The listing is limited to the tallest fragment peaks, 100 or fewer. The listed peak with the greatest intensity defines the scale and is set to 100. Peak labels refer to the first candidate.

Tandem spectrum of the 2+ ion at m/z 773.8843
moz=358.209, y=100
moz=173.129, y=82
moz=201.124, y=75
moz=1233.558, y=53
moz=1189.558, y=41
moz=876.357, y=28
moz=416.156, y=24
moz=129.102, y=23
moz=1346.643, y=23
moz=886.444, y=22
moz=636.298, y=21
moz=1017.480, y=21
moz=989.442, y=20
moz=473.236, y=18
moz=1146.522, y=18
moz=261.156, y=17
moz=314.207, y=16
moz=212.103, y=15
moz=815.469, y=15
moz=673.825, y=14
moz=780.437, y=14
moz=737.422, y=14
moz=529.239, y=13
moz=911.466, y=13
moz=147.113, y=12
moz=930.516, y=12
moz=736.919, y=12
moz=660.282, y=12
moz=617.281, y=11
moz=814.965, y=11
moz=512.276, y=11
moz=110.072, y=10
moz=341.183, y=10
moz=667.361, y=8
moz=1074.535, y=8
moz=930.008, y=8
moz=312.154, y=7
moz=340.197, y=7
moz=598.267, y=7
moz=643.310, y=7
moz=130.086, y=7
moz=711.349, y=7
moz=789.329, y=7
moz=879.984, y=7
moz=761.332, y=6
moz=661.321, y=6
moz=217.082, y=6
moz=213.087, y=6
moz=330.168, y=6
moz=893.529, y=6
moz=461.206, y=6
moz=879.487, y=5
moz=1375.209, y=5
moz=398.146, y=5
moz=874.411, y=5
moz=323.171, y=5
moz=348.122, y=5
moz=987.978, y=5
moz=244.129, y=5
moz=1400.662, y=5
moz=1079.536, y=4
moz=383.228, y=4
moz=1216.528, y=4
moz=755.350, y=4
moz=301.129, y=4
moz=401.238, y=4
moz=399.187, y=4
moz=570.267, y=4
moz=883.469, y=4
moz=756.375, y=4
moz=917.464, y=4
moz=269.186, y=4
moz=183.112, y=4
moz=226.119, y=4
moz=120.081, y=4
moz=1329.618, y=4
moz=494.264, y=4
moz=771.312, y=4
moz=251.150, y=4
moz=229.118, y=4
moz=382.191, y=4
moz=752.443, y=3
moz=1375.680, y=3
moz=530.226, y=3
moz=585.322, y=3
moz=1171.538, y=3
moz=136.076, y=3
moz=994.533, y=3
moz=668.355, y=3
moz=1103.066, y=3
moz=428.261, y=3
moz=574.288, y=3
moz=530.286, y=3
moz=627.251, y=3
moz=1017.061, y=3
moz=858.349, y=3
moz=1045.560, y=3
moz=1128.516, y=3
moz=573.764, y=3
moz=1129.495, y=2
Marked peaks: 147.113 is y1; 261.156 is y2; 358.209 is y3; 473.236 is y4; 636.298 is y5; 886.444 is y7; 1017.480 is y8; 1146.522 is y9; 573.764 is y9++; 1233.558 is y10; 617.281 is y10++; 1346.643 is y11; 673.825 is y11++; 201.124 is b2; 314.207 is b3; 401.238 is b4; 530.286 is b5; 661.321 is b6; 911.466 is b8; 1074.535 is b9; 1189.558 is b10; 1400.662 is b12; 129.102 is y1-H2O; 130.086 is y1-NH3; 244.129 is y2-NH3; 340.197 is y3-H2O; 341.183 is y3-NH3; 755.350 is y6-H2O; 1128.516 is y9-H2O; 1129.495 is y9-NH3; 1216.528 is y10-NH3; 1329.618 is y11-NH3; 183.112 is b2-H2O; 383.228 is b4-H2O; 512.276 is b5-H2O; 643.310 is b6-H2O; 1171.538 is b10-H2O; 173.129 is a2; 883.469 is a8; 212.103 is internal PN; 213.087 is internal DP; 217.082 is internal SQ(deam); 251.150 is internal LH; 301.129 is internal HY; 312.154 is internal LSQ(deam)-H2O; 330.168 is internal LSQ(deam); 348.122 is internal SQ(deam)M; 382.191 is internal MLH; 416.156 is internal HYD; 461.206 is internal LSQ(deam)M; 529.239 is internal LHYD; 110.072 is Imm-H; 136.076 is Imm-Y
Top hit: SLLSQ(deam)MLHYDPNK, confident
Modifications: deamidation on Q5; Formula: C68H107N17O22S; Calculated monoisotopic mass: 1545.7497 Da; Explained intensity: 72%; Precursor neutral mass: 1545.754 Da; Stretches of unproven order: S1-L2, L7-H8

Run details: The sample was obtained from Homo sapiens. Peptides were generated by digestion with trypsin. Fragmentation was carried out by HCD.